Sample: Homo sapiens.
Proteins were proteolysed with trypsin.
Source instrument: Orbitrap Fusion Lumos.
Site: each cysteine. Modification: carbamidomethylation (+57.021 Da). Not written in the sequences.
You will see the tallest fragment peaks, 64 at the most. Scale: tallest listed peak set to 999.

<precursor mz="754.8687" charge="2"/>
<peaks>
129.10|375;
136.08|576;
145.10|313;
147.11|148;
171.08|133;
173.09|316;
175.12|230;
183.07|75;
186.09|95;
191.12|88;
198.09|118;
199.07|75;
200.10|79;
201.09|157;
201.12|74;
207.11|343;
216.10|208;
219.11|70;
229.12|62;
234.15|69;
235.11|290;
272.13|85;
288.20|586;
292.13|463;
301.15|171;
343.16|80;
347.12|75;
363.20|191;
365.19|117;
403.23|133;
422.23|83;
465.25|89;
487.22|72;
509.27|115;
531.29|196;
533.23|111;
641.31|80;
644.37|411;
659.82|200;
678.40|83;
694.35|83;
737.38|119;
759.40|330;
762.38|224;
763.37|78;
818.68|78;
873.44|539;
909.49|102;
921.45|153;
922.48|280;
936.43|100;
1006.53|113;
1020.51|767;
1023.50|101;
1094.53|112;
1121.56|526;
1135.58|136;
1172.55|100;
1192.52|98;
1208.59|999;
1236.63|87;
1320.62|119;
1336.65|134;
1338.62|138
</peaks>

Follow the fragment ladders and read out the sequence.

Since the precursor at m/z 754.8687 has charge 2+, its neutral mass is 1507.723 Da.

y series, read from the C-terminus, beginning at water plus a proton (19.018):
y1 175.12: +156.10 = R
y2 288.20: +113.08 = L/I
y3 403.23: +115.03 = D
y4 531.29: +128.06 = Q
y5 644.37: +113.08 = L/I
y6 759.40: +115.03 = D
y7 873.44: +114.04 = N
y8 1020.51: +147.07 = F
y9 1121.56: +101.05 = T
y10 1208.59: +87.03 = S
y11 1336.65: +128.06 = Q
End of the y ladder to MH+: 172.08 = a gap consistent with A + T

Take a proton (1.007) as the start and read the b series from the N-terminus:
b2 173.09: +172.08 = a gap consistent with A + T
b3 301.15: +128.06 = Q

Together the steps give <172.08>QSTFNDLQDLR, with each open stretch written as its mass. L = Leu or Ile.

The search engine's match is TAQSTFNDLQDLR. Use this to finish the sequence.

172.08: TA, 172.085 by calculation
Its calculated mass is 1507.727 Da, and the precursor gives 1507.723.

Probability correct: 0.99
Fragment assignments: y_10 = 1208.59, y_8 = 1020.51, y_2 = 288.20, y_7 = 873.44, y_9 = 1121.56, y_5 = 644.37, y_6 = 759.40, b_2 = 173.09, a_2 = 145.10, y_1 = 175.12, internal QS = 216.10, y_11-H2O(2+) = 659.82, y_4 = 531.29, b_3 = 301.15, y_11 = 1336.65, y_3 = 403.23, internal QS-H2O = 198.09, internal NDL = 343.16, internal AQ = 200.10, internal DL-CO = 201.12, internal DL = 229.12